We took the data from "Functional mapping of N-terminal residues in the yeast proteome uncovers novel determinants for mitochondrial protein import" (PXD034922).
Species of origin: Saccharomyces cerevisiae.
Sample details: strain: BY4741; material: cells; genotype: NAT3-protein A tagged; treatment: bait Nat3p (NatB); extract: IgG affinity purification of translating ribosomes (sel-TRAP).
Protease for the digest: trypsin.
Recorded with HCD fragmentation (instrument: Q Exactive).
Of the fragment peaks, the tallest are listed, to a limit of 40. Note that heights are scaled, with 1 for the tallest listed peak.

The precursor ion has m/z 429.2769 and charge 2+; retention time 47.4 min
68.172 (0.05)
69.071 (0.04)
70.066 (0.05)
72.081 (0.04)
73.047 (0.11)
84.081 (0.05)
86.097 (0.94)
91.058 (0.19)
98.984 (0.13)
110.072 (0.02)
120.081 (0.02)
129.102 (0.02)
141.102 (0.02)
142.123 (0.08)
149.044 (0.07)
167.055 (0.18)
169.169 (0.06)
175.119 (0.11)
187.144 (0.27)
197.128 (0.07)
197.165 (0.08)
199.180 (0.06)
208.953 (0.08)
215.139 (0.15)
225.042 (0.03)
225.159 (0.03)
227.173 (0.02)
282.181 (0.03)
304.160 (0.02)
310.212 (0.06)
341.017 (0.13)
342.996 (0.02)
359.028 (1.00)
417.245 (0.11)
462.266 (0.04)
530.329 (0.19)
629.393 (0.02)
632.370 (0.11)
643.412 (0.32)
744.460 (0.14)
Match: ITILIER (prob. 0.50); alternatively ITLLLER (prob. 0.50)
Observed mass: 856.539 Da
Peaks accounted for (top candidate): 175.12 y1 +R, 304.16 y2 +E, 417.25 y3 +I, 530.33 y4 +L, 643.41 y5 +I, 744.46 y6 +T, 215.14 b2 +IT, 197.13 b2-H2O, 310.21 b3-H2O, 187.14 a2, 199.18 internal-IL-CO, 227.17 internal-IL, 86.10 imm(L/I)